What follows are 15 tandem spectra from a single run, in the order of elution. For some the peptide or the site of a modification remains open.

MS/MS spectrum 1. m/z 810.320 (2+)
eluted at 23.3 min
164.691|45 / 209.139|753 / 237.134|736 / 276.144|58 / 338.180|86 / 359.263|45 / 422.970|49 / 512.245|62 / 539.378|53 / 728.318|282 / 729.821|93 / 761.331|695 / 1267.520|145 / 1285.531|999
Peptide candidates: {"HVTS(ph)NASDSESSYR": 0.40, "HVTSNAS(ph)DSESSYR": 0.35, "HVT(ph)SNASDSESSYR": 0.15}
Identified fragments, taking the likeliest candidate: 512.245 = y4; 728.318 = y6; 237.134 = b2; 338.180 = b3; 1285.531 = y12-H3PO4; 209.139 = a2; 761.331 = precursor-H3PO4++

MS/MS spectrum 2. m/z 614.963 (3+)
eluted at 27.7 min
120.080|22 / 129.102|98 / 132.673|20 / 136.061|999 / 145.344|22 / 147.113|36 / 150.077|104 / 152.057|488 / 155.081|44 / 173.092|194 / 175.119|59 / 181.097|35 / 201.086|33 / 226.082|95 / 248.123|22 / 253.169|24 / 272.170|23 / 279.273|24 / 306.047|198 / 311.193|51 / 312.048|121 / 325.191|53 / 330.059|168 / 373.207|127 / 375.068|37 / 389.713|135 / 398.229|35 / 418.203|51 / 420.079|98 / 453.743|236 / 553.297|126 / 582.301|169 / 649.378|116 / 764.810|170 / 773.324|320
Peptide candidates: {"LRLEHEQASQPT(ph)PEK": 0.85, "none of these": 0.15}
Bonds covered: 5 of 14
Identified fragments: 147.113 = y1; 373.207 = y3; 649.378 = b5; 325.191 = b5++; 389.713 = b6++; 453.743 = b7++; 129.102 = y1-H2O; 553.297 = y5-H3PO4; 582.301 = precursor-H3PO4+++

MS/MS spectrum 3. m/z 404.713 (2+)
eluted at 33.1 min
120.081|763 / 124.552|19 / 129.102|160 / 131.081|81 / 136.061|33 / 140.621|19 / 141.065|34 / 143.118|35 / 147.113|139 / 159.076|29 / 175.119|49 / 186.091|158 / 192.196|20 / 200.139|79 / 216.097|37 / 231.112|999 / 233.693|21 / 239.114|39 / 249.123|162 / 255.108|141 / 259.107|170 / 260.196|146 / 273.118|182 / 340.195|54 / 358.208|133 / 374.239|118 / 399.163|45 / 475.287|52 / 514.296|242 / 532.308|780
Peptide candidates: {"EFGTNIK": 0.98}
Bonds covered: 6 of 6
Identified fragments: 147.113 = y1; 260.196 = y2; 374.239 = y3; 475.287 = y4; 532.308 = y5; 340.195 = y6++; 129.102 = y1-H2O; 514.296 = y5-H2O; 259.107 = b2-H2O; 249.123 = a2; 131.081 = int GT-CO; 141.065 = int GT-H2O; 159.076 = int GT; 216.097 = int TN; 255.108 = int GTN-H2O; 273.118 = int GTN; 120.081 = imm. F

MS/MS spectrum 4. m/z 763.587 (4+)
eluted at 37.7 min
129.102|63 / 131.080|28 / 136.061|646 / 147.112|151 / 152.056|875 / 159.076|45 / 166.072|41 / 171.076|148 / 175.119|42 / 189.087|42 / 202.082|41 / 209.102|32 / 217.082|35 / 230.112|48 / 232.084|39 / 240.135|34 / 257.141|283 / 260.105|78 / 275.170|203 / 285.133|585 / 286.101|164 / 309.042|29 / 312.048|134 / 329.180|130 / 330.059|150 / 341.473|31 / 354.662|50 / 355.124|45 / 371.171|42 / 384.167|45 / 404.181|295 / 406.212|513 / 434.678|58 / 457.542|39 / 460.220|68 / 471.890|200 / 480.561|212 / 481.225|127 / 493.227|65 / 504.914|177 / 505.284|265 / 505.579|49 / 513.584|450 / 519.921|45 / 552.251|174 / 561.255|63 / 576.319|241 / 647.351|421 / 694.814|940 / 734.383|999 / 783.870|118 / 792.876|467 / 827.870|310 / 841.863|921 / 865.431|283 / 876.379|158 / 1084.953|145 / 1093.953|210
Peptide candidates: {"HFHASQC(cam)PRPTS(ph)PVSTDSNMSAAVMQK": 0.85, "HFHASQC(cam)PRPT(ph)SPVSTDSNMSAAVMQK": 0.10}
Bonds covered: 14 of 26
Identified fragments, taking the likeliest candidate: 147.112 = y1; 275.170 = y2; 406.212 = y3; 505.284 = y4; 576.319 = y5; 647.351 = y6; 734.383 = y7; 865.431 = y8; 285.133 = b2; 493.227 = b4; 354.662 = b6++; 434.678 = b7++; 561.255 = b9++; 841.863 = b14++; 1093.953 = b19++; 129.102 = y1-H2O; 404.181 = b3-H2O; 552.251 = b9-H2O++; 694.814 = b12-H3PO4++; 792.876 = b14-H3PO4++; 876.379 = b15-H2O++; 1084.953 = b19-H2O++; 257.141 = a2; 131.080 = int AS-CO; 159.076 = int AS; 171.076 = int ST-H2O; 189.087 = int ST; 202.082 = int SN; 209.102 = int HA; 217.082 = int TD; 230.112 = int SAA; 260.105 = int MQ; 329.180 = int SAAV

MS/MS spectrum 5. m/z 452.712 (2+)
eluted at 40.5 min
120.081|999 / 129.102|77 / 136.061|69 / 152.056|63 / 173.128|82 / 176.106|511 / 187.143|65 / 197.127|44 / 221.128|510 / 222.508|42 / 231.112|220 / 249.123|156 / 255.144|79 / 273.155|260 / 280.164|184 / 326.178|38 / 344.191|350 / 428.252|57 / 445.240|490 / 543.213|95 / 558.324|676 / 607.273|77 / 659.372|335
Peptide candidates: {"FTITAGS(ph)K": 0.98}
Bonds covered: 2 of 7
Identified fragments: 543.213 = y5; 249.123 = b2; 129.102 = y1-H2O; 273.155 = y3-H3PO4; 558.324 = y6-H3PO4; 659.372 = y7-H3PO4; 231.112 = b2-H2O; 344.191 = b3-H2O; 445.240 = b4-H2O; 221.128 = a2; 120.081 = imm. F

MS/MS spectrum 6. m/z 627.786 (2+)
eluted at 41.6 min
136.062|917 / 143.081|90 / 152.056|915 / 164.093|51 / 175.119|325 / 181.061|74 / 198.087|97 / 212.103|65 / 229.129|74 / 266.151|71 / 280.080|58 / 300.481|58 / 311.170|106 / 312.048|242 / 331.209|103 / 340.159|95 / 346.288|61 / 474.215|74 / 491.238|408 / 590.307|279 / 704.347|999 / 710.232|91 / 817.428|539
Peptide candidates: {"AAS(ph)QINVC(cam)GVR": 0.99}
Bonds covered: 7 of 10
Identified fragments: 175.119 = y1; 331.209 = y3; 491.238 = y4; 590.307 = y5; 704.347 = y6; 817.428 = y7; 143.081 = b2; 474.215 = y4-NH3; 212.103 = b3-H3PO4; 340.159 = b4-H3PO4

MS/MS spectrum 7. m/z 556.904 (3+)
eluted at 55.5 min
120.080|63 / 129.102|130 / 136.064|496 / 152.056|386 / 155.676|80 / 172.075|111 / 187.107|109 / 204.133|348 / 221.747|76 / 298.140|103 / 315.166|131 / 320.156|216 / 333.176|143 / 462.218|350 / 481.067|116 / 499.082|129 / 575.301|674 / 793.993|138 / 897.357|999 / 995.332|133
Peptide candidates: {"RMYS(ph)FDDVLEEGK": 0.90}
Bonds covered: 5 of 12
Identified fragments: 204.133 = y2; 333.176 = y3; 462.218 = y4; 575.301 = y5; 995.332 = b7; 129.102 = y1-H2O; 187.107 = y2-NH3; 315.166 = y3-H2O; 136.064 = b2-NH3++; 897.357 = b7-H3PO4; 120.080 = imm. F

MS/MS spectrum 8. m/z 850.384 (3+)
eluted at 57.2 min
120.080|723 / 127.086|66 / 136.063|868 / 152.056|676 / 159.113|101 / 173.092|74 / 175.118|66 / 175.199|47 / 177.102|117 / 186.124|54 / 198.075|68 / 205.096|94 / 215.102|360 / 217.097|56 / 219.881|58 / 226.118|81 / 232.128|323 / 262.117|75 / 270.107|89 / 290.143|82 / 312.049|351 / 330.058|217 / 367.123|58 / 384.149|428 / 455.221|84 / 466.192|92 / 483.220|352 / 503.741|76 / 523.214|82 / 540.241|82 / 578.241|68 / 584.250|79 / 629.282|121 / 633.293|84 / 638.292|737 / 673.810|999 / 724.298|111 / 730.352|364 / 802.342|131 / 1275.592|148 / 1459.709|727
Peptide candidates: none found

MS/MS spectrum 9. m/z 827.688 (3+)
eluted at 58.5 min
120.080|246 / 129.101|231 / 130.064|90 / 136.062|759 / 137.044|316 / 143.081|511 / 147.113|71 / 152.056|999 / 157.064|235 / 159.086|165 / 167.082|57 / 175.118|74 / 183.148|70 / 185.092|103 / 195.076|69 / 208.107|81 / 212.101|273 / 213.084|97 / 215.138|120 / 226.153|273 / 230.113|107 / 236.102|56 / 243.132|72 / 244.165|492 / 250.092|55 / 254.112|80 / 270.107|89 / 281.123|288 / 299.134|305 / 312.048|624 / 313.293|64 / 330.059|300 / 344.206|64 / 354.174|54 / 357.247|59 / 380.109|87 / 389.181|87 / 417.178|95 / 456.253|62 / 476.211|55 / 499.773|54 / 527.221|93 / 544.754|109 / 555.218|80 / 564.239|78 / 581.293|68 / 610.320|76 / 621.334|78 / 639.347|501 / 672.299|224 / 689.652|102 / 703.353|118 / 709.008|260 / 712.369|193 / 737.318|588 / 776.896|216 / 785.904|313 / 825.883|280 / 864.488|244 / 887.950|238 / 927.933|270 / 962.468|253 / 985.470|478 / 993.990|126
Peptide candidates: {"AASS(ph)PDGFFWTQGSPKPGTAS(ph)PK": 0.55, "AASSPDGFFWTQGS(ph)PKPGTAS(ph)PK": 0.20, "AASS(ph)PDGFFWTQGSPKPGT(ph)ASPK": 0.05, "AAS(ph)SPDGFFWTQGSPKPGTAS(ph)PK": 0.05, "none of these": 0.15}
Identified fragments, taking the likeliest candidate: 147.113 = y1; 244.165 = y2; 737.318 = y7; 962.468 = y9; 143.081 = b2; 230.113 = b3; 129.101 = y1-H2O; 226.153 = y2-H2O; 639.347 = y7-H3PO4; 864.488 = y9-H3PO4; 544.754 = y11-H2O++; 712.369 = y14-H3PO4++; 785.904 = y15-H3PO4++; 825.883 = y15-H2O++; 887.950 = y17-H3PO4++; 927.933 = y17-H2O++; 993.990 = y19-H3PO4++; 212.101 = b3-H2O; 299.134 = b4-H3PO4; 270.107 = int PDG; 417.178 = int PDGF; 120.080 = imm. F

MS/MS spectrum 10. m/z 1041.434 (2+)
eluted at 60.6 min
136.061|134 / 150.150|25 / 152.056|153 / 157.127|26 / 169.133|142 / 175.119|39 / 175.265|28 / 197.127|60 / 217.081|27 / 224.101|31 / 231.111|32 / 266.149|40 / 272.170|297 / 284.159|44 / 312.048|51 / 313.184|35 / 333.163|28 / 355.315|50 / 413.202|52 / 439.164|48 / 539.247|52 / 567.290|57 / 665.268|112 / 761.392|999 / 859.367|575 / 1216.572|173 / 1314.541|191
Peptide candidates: {"GSPVSEIGWET(ph)PPPES(ph)PR": 0.60, "GS(ph)PVSEIGWETPPPES(ph)PR": 0.20, "GSPVS(ph)EIGWETPPPES(ph)PR": 0.05}
Identified fragments, taking the likeliest candidate: 175.119 = y1; 272.170 = y2; 439.164 = y3; 665.268 = y5; 859.367 = y7; 567.290 = y5-H3PO4; 761.392 = y7-H3PO4; 1314.541 = y11-H3PO4; 224.101 = b3-H2O; 539.247 = b6-H2O; 169.133 = int PV-CO; 197.127 = int PV; 217.081 = int SE; 266.149 = int SPV-H2O; 284.159 = int SPV; 413.202 = int PVSE

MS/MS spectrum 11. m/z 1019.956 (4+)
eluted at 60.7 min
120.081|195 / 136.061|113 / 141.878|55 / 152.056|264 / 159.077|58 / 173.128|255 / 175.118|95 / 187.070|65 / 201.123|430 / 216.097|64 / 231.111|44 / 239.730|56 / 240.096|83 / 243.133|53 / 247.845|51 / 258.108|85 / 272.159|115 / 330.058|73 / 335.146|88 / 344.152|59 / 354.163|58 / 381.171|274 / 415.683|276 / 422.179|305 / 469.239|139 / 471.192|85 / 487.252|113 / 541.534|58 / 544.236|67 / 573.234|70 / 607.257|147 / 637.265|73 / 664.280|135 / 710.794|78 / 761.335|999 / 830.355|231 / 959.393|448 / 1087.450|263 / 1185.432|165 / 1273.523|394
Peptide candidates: {"SLASQPTELNSEVLEQSQQSTSLTFGEGAES(ph)PGGQSC(cam)R": 0.90}
Bonds covered: 10 of 37
Identified fragments: 175.118 = y1; 335.146 = y2; 422.179 = y3; 607.257 = y5; 664.280 = y6; 761.335 = y7; 381.171 = y7++; 1185.432 = y11; 201.123 = b2; 272.159 = b3; 487.252 = b5; 830.355 = y8-H3PO4; 415.683 = y8-H3PO4++; 959.393 = y9-H3PO4; 1087.450 = y11-H3PO4; 544.236 = y11-H3PO4++; 1273.523 = y13-H3PO4; 637.265 = y13-H3PO4++; 710.794 = y14-H3PO4++; 469.239 = b5-H2O; 173.128 = a2; 159.077 = int AS; 187.070 = int GE; 216.097 = int SQ; 240.096 = int EQ-H2O; 243.133 = int EL; 258.108 = int EQ; 344.152 = int QSQ; 120.081 = imm. F

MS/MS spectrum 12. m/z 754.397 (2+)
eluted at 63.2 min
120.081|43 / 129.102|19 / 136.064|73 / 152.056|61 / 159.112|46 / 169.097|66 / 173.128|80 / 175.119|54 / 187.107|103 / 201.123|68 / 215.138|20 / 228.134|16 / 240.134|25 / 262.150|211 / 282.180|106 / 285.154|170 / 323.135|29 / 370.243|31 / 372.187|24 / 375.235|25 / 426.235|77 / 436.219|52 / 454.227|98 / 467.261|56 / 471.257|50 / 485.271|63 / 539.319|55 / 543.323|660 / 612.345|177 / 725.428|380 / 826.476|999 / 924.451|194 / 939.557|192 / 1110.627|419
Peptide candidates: {"VSIGNITLS(ph)PAISR": 0.99}
Bonds covered: 7 of 13
Identified fragments: 175.119 = y1; 262.150 = y2; 375.235 = y3; 543.323 = y5; 924.451 = y8; 187.107 = b2; 471.257 = b5; 612.345 = y6-H3PO4; 725.428 = y7-H3PO4; 826.476 = y8-H3PO4; 939.557 = y9-H3PO4; 1110.627 = y11-H3PO4; 169.097 = b2-H2O; 282.180 = b3-H2O; 454.227 = b5-NH3; 159.112 = a2; 173.128 = int SI-CO; 201.123 = int SI; 215.138 = int IT; 228.134 = int NI; 285.154 = int IGN; 372.187 = int SIGN

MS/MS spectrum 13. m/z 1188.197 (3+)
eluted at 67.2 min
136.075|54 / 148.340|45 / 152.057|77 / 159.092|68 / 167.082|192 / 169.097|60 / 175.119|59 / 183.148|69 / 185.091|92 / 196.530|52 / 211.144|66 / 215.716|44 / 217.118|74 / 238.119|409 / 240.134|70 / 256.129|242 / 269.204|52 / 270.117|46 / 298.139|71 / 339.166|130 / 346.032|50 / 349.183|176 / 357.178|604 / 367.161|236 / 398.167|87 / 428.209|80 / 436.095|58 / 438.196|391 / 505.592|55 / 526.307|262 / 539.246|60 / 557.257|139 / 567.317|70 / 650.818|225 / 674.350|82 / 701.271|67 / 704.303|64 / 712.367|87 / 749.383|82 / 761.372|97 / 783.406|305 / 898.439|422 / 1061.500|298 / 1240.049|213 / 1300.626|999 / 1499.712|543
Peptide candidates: {"(ac)-SAPSATPIFAPGENC(cam)S(ph)PAWGAAPAAYDAADTHLR": 0.85, "none of these": 0.15}
Bonds covered: 10 of 33
Identified fragments: 175.119 = y1; 526.307 = y4; 712.367 = y6; 783.406 = y7; 898.439 = y8; 1061.500 = y9; 1300.626 = y12; 650.818 = y12++; 1499.712 = y15; 298.139 = b3; 557.257 = b6; 367.161 = b4-H2O; 438.196 = b5-H2O; 539.246 = b6-H2O; 749.383 = b8-H2O; 167.082 = int PS-H2O; 169.097 = int AP; 183.148 = int PI-CO; 185.091 = int PS; 211.144 = int PI; 238.119 = int APS-H2O; 240.134 = int AAP; 256.129 = int APS; 357.178 = int PSAT; 398.167 = int PGEN; 567.317 = int PSATPI; 136.075 = imm. Y; 159.092 = imm. W

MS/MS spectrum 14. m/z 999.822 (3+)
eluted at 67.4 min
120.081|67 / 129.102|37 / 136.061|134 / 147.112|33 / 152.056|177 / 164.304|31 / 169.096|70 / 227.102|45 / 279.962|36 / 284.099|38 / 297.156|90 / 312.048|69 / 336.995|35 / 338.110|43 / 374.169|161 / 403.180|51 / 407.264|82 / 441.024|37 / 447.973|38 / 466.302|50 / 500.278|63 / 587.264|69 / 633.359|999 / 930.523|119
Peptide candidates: {"VSESPSPVTTNTPAQFASVS(ph)PTVPEFLK": 0.85, "none of these": 0.15}
Bonds covered: 6 of 27
Identified fragments: 147.112 = y1; 407.264 = y3; 633.359 = y5; 930.523 = y8; 403.180 = b4; 587.264 = b6; 129.102 = y1-H2O; 500.278 = y9-H3PO4++; 169.096 = b2-H2O; 227.102 = int PE; 297.156 = int PAQ; 374.169 = int PEF; 120.081 = imm. F

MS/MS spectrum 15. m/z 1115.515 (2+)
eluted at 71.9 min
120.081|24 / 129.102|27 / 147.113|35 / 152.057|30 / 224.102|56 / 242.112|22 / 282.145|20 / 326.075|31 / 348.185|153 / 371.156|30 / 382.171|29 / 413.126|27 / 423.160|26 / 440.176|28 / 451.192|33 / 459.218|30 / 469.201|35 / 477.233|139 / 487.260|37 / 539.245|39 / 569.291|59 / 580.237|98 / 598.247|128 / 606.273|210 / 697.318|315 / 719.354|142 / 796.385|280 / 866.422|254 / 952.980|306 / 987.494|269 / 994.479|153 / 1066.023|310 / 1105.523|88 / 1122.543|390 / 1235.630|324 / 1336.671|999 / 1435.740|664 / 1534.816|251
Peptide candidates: {"TGS(ph)PGSEVVTLQQFLEESNK": 0.98}
Bonds covered: 13 of 19
Identified fragments: 147.113 = y1; 348.185 = y3; 477.233 = y4; 606.273 = y5; 719.354 = y6; 866.422 = y7; 994.479 = y8; 1122.543 = y9; 1235.630 = y10; 1336.671 = y11; 1435.740 = y12; 1534.816 = y13; 952.980 = y17++; 326.075 = b3; 129.102 = y1-H2O; 459.218 = y4-H2O; 1105.523 = y9-NH3; 987.494 = y18-H3PO4++; 382.171 = b5-H3PO4; 469.201 = b6-H3PO4; 598.247 = b7-H3PO4; 697.318 = b8-H3PO4; 796.385 = b9-H3PO4; 224.102 = int PGS-H2O; 242.112 = int PGS; 371.156 = int PGSE; 569.291 = int PGSEVV; 120.081 = imm. F

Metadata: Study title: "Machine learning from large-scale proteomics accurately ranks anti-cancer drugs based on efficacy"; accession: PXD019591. Sample species: Homo sapiens. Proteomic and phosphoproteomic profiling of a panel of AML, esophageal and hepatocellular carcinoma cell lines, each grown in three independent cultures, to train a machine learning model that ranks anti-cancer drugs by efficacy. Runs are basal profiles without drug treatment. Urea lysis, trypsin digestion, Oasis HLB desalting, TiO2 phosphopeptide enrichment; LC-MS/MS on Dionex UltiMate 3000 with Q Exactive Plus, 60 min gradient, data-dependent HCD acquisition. The peptides come from proteins digested with trypsin. Instrument = Q Exactive Plus.